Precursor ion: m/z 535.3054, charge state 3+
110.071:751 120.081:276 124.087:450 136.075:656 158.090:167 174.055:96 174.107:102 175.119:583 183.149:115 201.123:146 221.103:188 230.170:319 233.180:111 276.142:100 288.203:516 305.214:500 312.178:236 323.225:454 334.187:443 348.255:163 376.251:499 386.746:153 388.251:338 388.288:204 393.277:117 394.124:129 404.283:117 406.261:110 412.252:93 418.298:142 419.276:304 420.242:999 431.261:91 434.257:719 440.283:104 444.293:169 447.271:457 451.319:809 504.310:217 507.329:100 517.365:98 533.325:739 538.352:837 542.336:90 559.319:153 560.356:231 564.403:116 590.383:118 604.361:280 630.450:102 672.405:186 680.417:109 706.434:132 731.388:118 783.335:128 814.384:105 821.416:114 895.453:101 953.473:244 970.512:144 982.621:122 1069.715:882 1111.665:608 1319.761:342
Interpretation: (tmtpro)-SM(ox)WIDISK(tmtpro) [45%]; alternatively (tmtpro)-SM(ox)WIDLSK(tmtpro) [45%]
Measured neutral mass: 1602.894 Da
Fragment ions (first sequence): 451.319: y1, 538.352: y2, 440.283: y5(2+), 533.325: y6(2+), 953.473: b5, 305.214: intact tag

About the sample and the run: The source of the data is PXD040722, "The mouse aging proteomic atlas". In terms of species, the sample is from Mus musculus. Tissue pulverised in liquid nitrogen; whole-tissue lysate in Laemmli buffer or low-soluble fraction after SDS/water washes; S-Trap trypsin digestion, TMT16plex labelling, high-pH RP fractionation; nano-LC C18 on Orbitrap Fusion Lumos, positive DDA. Sample details: strain: C57BL/6J; genotype: wild type; mixed in run: ages 6, 15, 24 and 30 months. Digested with trypsin. Source instrument: Orbitrap Fusion Lumos.